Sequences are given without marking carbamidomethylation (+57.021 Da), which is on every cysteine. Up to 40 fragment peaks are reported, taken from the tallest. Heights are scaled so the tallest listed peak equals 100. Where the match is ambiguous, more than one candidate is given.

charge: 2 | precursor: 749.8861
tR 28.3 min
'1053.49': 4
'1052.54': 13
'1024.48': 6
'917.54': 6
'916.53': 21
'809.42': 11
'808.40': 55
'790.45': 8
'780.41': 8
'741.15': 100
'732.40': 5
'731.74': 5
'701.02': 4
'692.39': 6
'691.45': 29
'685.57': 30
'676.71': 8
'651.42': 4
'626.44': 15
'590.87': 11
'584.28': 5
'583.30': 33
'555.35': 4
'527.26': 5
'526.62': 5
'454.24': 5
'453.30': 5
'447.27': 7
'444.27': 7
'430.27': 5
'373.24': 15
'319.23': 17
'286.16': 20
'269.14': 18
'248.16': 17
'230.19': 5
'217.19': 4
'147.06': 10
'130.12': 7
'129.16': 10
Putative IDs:
* ERPAEPQPFQATK (prob. 0.99)
Molecular formula: C66H103N19O21 | Theoretical neutral mass: 1497.7576 Da | Explained intensity: 88%
Explained peaks: 129.16 y1-H2O, 147.06 y1, 230.19 y2-H2O, 248.16 y2, 269.14 b2-NH3, 286.16 b2, 319.23 y3, 430.27 y4-NH3, 447.27 y4, 453.30 b8²⁺, 454.24 b4, 555.35 a5, 583.30 b5, 584.28 b5 iso1, 590.87 b10²⁺, 626.44 b11²⁺, 685.57 y12²⁺, 691.45 y6, 692.39 y6 iso1, 741.15 parent-H2O²⁺, 780.41 a7, 790.45 b7-H2O, 808.40 b7, 809.42 b7 iso1, 916.53 y8, 917.54 y8 iso1, 1024.48 a9, 1052.54 b9, 1053.49 b9 iso1

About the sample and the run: Species in the dataset: Rhizobium sp. Leaf68 and Sphingomonas sp. Leaf257. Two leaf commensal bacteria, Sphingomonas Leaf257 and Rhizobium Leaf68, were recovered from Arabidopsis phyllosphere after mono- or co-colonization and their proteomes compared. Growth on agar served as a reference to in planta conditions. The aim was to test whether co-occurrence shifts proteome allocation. Digest: trypsin. Mass spectrometer Orbitrap Fusion, fragmentation HCD. MS2 resolution: low (0.5 m/z tolerance).